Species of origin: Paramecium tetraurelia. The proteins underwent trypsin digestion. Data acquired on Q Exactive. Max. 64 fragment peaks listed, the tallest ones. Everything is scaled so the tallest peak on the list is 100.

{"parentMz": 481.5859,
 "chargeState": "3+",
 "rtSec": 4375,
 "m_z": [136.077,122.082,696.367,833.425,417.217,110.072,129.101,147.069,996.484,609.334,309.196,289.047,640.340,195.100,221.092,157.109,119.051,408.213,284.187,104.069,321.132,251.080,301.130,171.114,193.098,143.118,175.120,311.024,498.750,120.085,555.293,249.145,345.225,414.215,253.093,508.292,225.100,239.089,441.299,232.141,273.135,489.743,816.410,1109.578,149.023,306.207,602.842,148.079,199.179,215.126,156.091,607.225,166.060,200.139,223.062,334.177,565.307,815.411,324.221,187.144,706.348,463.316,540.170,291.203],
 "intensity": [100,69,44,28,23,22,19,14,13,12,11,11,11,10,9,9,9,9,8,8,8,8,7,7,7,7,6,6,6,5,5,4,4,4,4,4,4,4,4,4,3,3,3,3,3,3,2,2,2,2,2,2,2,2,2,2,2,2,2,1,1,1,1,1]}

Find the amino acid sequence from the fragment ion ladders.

The 3+ precursor ion, m/z 481.5859, has neutral mass 1441.736 Da.

Reading the y ions from the C-terminus, with water plus a proton (19.018) as the start:
y1 175.120: +156.102 = R
y2 232.141: +57.021 = G
y3 345.225: +113.084 = L/I
y4 508.292: +163.067 = Y
y5 609.334: +101.042 = T
y6 696.367: +87.033 = S
y7 833.425: +137.058 = H
y8 996.484: +163.059 = Y
y9 1109.578: +113.094 = L/I
Interval from the last y ion to the full peptide (MH+): 333.17 = a gap that may be F + W (this step gives no order)

b series, N-terminal residue first, counted from a proton (1.007):
b2 221.092: +220.085 = a gap that may be G + Y (this step gives no order)
b3 334.177: +113.085 = L/I

What the steps support is [220.085]LLYHSTYLGR; they leave the rest open. I and L are not distinguished.

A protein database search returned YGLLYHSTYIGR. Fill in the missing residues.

YG accounts for the 220.085 gap (calc. 220.085).
Whole peptide: calculated 1441.735 Da, measured 1441.736.

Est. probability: 99%
Fragment matches:
- immonium H, 110.072
- immonium Y, 136.077
- int. GL-28, 143.118
- y1-18, 157.109
- int. GL, 171.114
- y1, 175.120
- a2, 193.098
- b2, 221.092
- int. HS, 225.100
- y2, 232.141
- int. YH-28, 273.135
- int. YH, 301.130
- b3, 334.177
- y3, 345.225
- y7-18^2, 408.213
- int. LYH, 414.215
- y7^2, 417.217
- y8-18^2, 489.743
- y8^2, 498.750
- y4, 508.292
- y9^2, 555.293
- y5, 609.334
- y11^2, 640.340
- y6, 696.367
- y7-18, 815.411
- b7-18, 816.410
- y7, 833.425
- y8, 996.484
- y9, 1109.578